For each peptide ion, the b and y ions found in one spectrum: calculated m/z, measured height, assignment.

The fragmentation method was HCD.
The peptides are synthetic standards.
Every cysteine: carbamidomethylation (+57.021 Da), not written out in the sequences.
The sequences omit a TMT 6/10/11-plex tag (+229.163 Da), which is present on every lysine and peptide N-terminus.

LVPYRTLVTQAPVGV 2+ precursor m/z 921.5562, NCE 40
m=118.086 i=3 y1,
m=175.108 i=8 y2,
m=274.176 i=10 y3,
m=343.254 i=100 b1,
m=371.229 i=33 y4,
m=442.266 i=6 y5,
m=442.323 i=73 b2,
m=536.839 i=7 b7^2+,
m=539.375 i=1 b3,
m=586.374 i=9 b8^2+,
m=636.898 i=13 b9^2+,
m=700.927 i=60 b10^2+,
m=702.439 i=8 b4,
m=736.445 i=28 b11^2+,
m=784.972 i=7 b12^2+,
m=834.506 i=2 b13^2+,
m=858.540 i=2 b5,
m=1072.672 i=3 b7,
m=1171.740 i=5 b8,
m=1272.788 i=8 b9,
m=1400.790 i=26 y13,
m=1471.883 i=7 b11,
m=1499.858 i=5 y14

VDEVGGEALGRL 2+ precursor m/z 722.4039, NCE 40
m=132.102 i=3 y1,
m=288.203 i=7 y2,
m=329.239 i=44 b1,
m=345.224 i=14 y3,
m=444.266 i=100 b2,
m=458.309 i=7 y4,
m=529.346 i=41 y5,
m=573.308 i=67 b3,
m=656.857 i=14 b11^2+,
m=658.388 i=2 y6,
m=672.377 i=37 b4,
m=715.410 i=6 y7,
m=729.398 i=21 b5,
m=772.431 i=22 y8,
m=786.419 i=36 b6,
m=871.500 i=28 y9,
m=915.462 i=66 b7,
m=986.499 i=42 b8,
m=1000.542 i=44 y10,
m=1099.583 i=7 b9,
m=1115.569 i=25 y11,
m=1156.605 i=9 b10

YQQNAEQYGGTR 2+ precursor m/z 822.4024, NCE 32
m=175.119 i=52 y1,
m=276.167 i=4 y2,
m=333.188 i=8 y3,
m=390.210 i=24 y4,
m=393.234 i=98 b1,
m=521.292 i=71 b2,
m=553.273 i=25 y5,
m=649.351 i=44 b3,
m=681.331 i=72 y6,
m=763.394 i=46 b4,
m=810.374 i=27 y7,
m=834.431 i=43 b5,
m=881.411 i=31 y8,
m=963.473 i=100 b6,
m=995.454 i=54 y9,
m=1091.532 i=70 b7,
m=1123.513 i=50 y10,
m=1251.571 i=87 y11,
m=1254.595 i=36 b8,
m=1311.617 i=20 b9,
m=1368.638 i=11 b10,
m=1469.686 i=30 b11

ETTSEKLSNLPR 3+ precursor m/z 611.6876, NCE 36
m=175.119 i=33 y1,
m=272.172 i=19 y2,
m=359.213 i=24 b1,
m=385.256 i=5 y3,
m=460.260 i=10 b2,
m=528.840 i=24 y7^2+,
m=561.308 i=5 b3,
m=567.824 i=33 b6^2+,
m=586.331 i=14 y5,
m=624.366 i=19 b7^2+,
m=636.877 i=10 y9^2+,
m=667.882 i=19 b8^2+,
m=687.401 i=14 y10^2+,
m=699.415 i=10 y6,
m=724.904 i=100 b9^2+,
m=737.925 i=43 y11^2+,
m=777.383 i=14 b5,
m=781.445 i=48 b10^2+,
m=829.972 i=29 b11^2+

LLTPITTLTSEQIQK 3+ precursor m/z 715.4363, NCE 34
m=376.276 i=63 y1,
m=456.338 i=7 b2,
m=504.334 i=100 y2,
m=557.386 i=31 b3,
m=617.418 i=49 y3,
m=745.477 i=24 y4,
m=767.523 i=32 b5,
m=868.570 i=19 b6,
m=874.520 i=19 y5,
m=961.552 i=25 y6,
m=969.618 i=26 b7,
m=1062.599 i=19 y7,
m=1082.702 i=12 b8,
m=1183.750 i=5 b9

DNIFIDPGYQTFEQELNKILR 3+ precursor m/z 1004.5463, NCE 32
m=175.119 i=15 y1,
m=288.203 i=4 y2,
m=345.197 i=13 b1,
m=379.776 i=1 y4^2+,
m=401.287 i=4 y3,
m=436.798 i=2 y5^2+,
m=459.240 i=17 b2,
m=493.340 i=7 y6^2+,
m=557.861 i=2 y7^2+,
m=572.324 i=25 b3,
m=621.890 i=9 y8^2+,
m=686.411 i=3 y9^2+,
m=719.393 i=26 b4,
m=758.545 i=2 y4,
m=759.946 i=5 y10^2+,
m=810.470 i=5 y11^2+,
m=832.477 i=21 b5,
m=872.588 i=4 y5,
m=874.499 i=5 y12^2+,
m=947.504 i=100 b6,
m=956.031 i=4 y13^2+,
m=984.541 i=3 y14^2+,
m=1033.068 i=87 y15^2+,
m=1090.581 i=5 y16^2+,
m=1101.578 i=8 b8,
m=1114.715 i=5 y7,
m=1147.123 i=2 y17^2+,
m=1220.657 i=4 y18^2+,
m=1242.773 i=6 y8,
m=1264.641 i=4 b9,
m=1334.221 i=1 y20^2+,
m=1362.718 i=1 b19^2+,
m=1371.816 i=6 y9,
m=1392.700 i=2 b10,
m=1419.260 i=3 b20^2+,
m=1518.884 i=5 y10,
m=1619.932 i=5 y11,
m=1747.990 i=2 y12